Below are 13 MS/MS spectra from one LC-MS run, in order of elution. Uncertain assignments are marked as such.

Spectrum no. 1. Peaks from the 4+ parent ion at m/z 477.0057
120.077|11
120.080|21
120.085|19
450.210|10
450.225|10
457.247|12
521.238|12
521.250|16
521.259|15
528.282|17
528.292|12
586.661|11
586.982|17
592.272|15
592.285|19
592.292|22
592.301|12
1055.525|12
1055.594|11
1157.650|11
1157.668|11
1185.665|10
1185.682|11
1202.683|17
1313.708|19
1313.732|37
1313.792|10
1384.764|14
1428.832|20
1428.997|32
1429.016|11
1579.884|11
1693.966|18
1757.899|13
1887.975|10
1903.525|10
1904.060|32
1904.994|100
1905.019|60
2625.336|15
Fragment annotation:
y4	450.210
y5 +A	521.250
y6 +A	592.285
y16	1757.899
b10	1185.665
b11 +Q	1313.708
b12 +A	1384.764
b15(3+) +ARM[+15.9949]	586.982
y6-CH4SO	528.292
y15-CH4SO	1579.884
b9-NH3	1055.525
b9-NH3(2+)	528.282
a10	1157.650
precursor	1904.994
F immonium	120.080
Possible peptides:
  FNQAERRAVLQAARM[+15.9949]AG [0.90]
Bond coverage: 6 of 16
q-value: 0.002
Species: Homo sapiens
Observed mass: 1903.994 Da

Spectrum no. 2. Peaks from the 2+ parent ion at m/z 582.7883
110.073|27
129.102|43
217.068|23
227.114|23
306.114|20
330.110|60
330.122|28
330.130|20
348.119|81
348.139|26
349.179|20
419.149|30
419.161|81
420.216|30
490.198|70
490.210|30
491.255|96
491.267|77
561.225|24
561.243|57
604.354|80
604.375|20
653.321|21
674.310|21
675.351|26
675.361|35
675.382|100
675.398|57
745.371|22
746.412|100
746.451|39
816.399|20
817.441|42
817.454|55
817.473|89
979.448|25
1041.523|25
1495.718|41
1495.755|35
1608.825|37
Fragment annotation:
y3 +SRS	349.179
y4 +A	420.216
y5 +A	491.255
y7 +AI	675.382
y8 +A	746.412
y9 +A	817.454
b3 +[+42.0106]-ASM[+15.9949]	348.119
b4 +A	419.161
b5 +A	490.198
b6 +A	561.225
b7 +I	674.310
b9 +AA	816.399
b3-H2O	330.110
b11-H2O	1041.523
Possible peptides:
  [+42.0106]-ASM[+15.9949]AAAIAASRS [0.99]
Bond coverage: 7 of 11
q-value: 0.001
Species: Homo sapiens
Observed mass: 1163.562 Da

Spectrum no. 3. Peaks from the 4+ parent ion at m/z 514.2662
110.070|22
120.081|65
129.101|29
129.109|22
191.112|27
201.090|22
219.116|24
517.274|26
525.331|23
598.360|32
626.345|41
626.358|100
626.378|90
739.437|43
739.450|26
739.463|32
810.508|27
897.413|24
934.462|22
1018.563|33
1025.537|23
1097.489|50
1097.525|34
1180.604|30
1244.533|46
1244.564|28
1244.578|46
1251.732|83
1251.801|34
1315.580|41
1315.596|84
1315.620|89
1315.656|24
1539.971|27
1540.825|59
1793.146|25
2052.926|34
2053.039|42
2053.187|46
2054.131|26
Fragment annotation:
y8	897.413
y10 +AE	1097.489
y11 +F	1244.564
y12 +A	1315.596
b6	626.358
b7 +L	739.450
F immonium	120.081
Possible peptides:
  TPRGTLLAFAEARKM[+15.9949]SSSD [0.90]
Bond coverage: 5 of 18
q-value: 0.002
Species: Homo sapiens
Observed mass: 2053.036 Da

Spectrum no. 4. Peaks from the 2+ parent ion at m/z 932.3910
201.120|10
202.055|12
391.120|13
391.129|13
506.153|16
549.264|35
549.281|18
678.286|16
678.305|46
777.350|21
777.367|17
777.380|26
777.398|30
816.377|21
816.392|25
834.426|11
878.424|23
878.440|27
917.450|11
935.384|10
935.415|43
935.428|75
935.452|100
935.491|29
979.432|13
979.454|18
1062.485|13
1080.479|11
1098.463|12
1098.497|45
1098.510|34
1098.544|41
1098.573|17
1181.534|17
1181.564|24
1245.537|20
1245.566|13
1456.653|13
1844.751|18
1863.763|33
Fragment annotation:
b6	678.286
b9 +TYR	1098.497
b10 +M[+15.9949]	1245.537
b9-H2O	1080.479
a2	201.120
precursor	1863.763
Possible peptides:
  IDDYGNTYRM[+15.9949]IEQDD [0.60]
Observed mass: 1862.767 Da

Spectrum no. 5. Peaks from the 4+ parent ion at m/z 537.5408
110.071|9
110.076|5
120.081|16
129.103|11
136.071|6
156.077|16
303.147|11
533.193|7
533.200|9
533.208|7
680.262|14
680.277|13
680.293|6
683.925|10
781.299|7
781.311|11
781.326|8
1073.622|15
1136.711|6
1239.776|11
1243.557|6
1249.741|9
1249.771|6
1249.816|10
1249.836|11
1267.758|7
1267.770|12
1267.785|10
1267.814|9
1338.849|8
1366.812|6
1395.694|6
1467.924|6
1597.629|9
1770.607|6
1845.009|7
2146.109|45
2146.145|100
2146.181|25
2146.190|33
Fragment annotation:
y1 +H	156.077
y2 +F	303.147
y4 +DD	533.200
y5 +F	680.262
y6 +T	781.311
b13	1267.758
b14 +V	1366.812
b14(2+)	683.925
b18	1845.009
b13-H2O	1249.741
H immonium	110.071
F immonium	120.081
Possible peptides:
  KAIASRVRGAVASVTFDDFH [0.90]
Bond coverage: 6 of 19
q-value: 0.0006
Species: Homo sapiens
Observed mass: 2146.134 Da

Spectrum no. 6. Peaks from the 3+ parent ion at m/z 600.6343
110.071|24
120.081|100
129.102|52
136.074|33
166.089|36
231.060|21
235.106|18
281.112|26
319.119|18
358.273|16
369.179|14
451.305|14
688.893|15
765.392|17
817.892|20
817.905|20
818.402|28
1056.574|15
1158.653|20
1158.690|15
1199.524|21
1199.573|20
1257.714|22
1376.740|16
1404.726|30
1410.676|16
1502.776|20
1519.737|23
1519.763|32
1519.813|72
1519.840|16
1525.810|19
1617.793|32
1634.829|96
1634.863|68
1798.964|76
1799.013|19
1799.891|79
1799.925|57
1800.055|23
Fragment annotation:
y1 +F	166.089
y2 +D	281.112
b12	1404.726
b13 +D	1519.763
b14 +D	1634.829
b14(2+)	817.905
b13-NH3	1502.776
b14-NH3	1617.793
F immonium	120.081
b14(2+) M+1	818.402
Possible peptides:
  KFDRQGRGQIAFDDF [0.60]
Observed mass: 1798.881 Da

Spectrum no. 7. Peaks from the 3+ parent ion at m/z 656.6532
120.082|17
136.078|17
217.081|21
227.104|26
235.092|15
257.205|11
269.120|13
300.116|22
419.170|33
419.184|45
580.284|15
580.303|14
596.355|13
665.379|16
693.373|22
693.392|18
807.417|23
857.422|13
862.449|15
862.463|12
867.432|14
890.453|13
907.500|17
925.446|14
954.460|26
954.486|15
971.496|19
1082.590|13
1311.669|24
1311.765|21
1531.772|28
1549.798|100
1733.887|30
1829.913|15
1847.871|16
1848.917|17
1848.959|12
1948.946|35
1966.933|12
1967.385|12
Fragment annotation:
y2 +DT	235.092
y4 +PS	419.184
b4	580.284
b5 +L	693.373
b6 +N	807.417
b7 +M[+15.9949]	954.460
b12	1549.798
b14 +PS	1733.887
b14(2+)	867.432
b15 +D	1848.917
y2-H2O	217.081
b2-NH3	269.120
b7-CH4SO	890.453
b12-H2O	1531.772
a5	665.379
int PE	227.104
F immonium	120.082
Possible peptides:
  ERFFLNM[+15.9949]KPEIQPSDT [0.90]
Bond coverage: 7 of 15
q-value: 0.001
Species: Homo sapiens
Observed mass: 1966.938 Da

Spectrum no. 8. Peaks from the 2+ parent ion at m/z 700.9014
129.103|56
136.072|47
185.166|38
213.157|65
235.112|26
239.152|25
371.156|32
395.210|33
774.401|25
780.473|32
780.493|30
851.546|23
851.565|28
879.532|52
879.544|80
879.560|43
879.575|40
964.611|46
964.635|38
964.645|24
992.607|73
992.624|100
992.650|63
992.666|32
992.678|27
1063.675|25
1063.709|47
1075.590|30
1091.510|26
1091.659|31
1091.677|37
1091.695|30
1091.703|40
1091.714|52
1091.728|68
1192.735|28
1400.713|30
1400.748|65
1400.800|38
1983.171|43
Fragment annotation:
b2 +VI	213.157
b8	780.473
b9 +V	879.544
b10 +L	992.624
b11 +V	1091.695
b12 +T	1192.735
a2	185.166
a9	851.546
a10	964.635
precursor	1400.800
Possible peptides:
  VILPRGGSVLVTCS [0.90]
Bond coverage: 6 of 13
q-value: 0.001
Species: Homo sapiens
Observed mass: 1399.788 Da

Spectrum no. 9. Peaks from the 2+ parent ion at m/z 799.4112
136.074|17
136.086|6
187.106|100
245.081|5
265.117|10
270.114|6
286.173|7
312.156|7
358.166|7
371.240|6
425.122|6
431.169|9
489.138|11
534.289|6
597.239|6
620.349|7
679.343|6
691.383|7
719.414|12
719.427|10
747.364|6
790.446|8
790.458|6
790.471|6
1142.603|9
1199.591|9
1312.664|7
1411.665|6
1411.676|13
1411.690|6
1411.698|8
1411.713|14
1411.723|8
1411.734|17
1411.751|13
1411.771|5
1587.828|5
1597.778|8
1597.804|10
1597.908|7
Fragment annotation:
y2 +PA	187.106
y3 +V	286.173
b2 +ED	245.081
b3 +I	358.166
b11	1199.591
b12 +L	1312.664
b13 +V	1411.713
Y immonium	136.074
Possible peptides:
  EDIYTAGKTYGLVPA [0.90]
Bond coverage: 5 of 14
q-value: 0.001
Species: Homo sapiens
Observed mass: 1596.808 Da

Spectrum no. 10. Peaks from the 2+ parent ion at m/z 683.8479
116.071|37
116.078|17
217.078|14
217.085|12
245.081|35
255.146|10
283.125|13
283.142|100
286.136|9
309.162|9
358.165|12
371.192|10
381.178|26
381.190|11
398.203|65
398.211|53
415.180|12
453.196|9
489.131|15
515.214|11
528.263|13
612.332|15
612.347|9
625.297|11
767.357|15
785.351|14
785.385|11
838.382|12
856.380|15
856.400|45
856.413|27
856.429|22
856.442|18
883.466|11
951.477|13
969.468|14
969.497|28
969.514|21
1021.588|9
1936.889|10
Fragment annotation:
y1 +P	116.071
y4 +PGQ	398.203
b2 +DE	245.081
b3 +I	358.165
b4 +G	415.180
b5 +L	528.263
b9	856.400
b10 +L	969.497
y3-H2O	283.142
y4-NH3	381.178
b8-H2O	767.357
b9-H2O	838.382
b10-H2O	951.477
a2	217.085
int LDAA	371.192
Possible peptides:
  DEIGLDAAALPGQP [0.99]
Bond coverage: 7 of 13
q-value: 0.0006
Species: Homo sapiens
Observed mass: 1365.681 Da

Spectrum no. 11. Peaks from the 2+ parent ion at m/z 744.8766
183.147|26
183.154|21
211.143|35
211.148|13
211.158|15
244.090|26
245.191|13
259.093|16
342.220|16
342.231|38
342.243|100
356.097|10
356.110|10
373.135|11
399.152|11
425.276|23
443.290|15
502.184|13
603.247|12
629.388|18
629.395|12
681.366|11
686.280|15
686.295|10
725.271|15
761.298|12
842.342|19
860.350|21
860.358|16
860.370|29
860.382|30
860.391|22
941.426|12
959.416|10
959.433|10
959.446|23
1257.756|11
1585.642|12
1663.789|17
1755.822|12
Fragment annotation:
y3 +PLI	342.243
y4 +T	443.290
y6 +VS	629.388
b2 +DQ	244.090
b3 +E	373.135
b4 +E	502.184
b7 +TTG	761.298
b8 +V	860.358
b9 +V	959.433
y4-H2O	425.276
b3-NH3	356.110
b8-H2O	842.342
b9-H2O	941.426
Possible peptides:
  DQEETTGVVSTPLI [0.99]
Bond coverage: 8 of 13
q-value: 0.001
Species: Homo sapiens
Observed mass: 1487.739 Da

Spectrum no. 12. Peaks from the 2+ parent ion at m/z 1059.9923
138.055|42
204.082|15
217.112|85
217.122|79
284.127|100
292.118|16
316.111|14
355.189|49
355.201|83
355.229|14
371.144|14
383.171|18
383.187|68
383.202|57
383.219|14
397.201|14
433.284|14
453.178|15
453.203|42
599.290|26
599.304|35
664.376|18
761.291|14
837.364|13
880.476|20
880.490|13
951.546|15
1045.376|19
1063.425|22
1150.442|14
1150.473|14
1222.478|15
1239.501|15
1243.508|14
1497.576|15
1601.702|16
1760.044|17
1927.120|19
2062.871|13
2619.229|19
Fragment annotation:
y2 +PT	217.122
y6	599.304
y9 +PAI	880.476
b12	1239.501
y4-H2O	355.201
b10-H2O	1063.425
b11-H2O	1150.442
Possible peptides:
  EDSSYLDEAASAPAIPEGVPT [0.60]
Observed mass: 2117.970 Da

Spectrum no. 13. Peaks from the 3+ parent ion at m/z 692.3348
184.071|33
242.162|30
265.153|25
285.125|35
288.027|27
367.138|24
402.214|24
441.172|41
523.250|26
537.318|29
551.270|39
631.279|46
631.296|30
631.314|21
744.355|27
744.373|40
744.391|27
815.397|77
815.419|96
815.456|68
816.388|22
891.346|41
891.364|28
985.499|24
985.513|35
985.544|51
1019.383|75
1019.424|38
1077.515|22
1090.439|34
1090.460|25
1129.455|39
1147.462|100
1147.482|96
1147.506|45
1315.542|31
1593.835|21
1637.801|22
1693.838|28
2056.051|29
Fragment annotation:
y7	815.419
y9 +GL	985.544
b10	1090.460
b11 +G	1147.482
b11-H2O	1129.455
Possible peptides:
  EDDLGCIICQGLLDWPATL [0.60]
Observed mass: 2073.983 Da

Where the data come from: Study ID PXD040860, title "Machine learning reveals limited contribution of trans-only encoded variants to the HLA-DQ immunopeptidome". Sample from Homo sapiens. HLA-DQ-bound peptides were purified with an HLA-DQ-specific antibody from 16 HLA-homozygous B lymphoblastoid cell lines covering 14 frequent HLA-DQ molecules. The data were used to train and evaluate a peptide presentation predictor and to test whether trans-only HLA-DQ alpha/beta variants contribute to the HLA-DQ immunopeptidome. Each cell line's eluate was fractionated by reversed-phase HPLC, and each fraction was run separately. Recorded for this sample: run type: fraction series; strain: IHW09090; material: HLA-homozygous B lymphoblastoid cells; medium: RPMI with 15% fetal bovine serum and sodium pyruvate; extract: HLA-DQ-bound peptides (SPVL3 antibody affinity eluate); fraction: RP-HPLC fraction 22. The peptides were analyzed without enzymatic digestion. Instrument = TripleTOF 5600.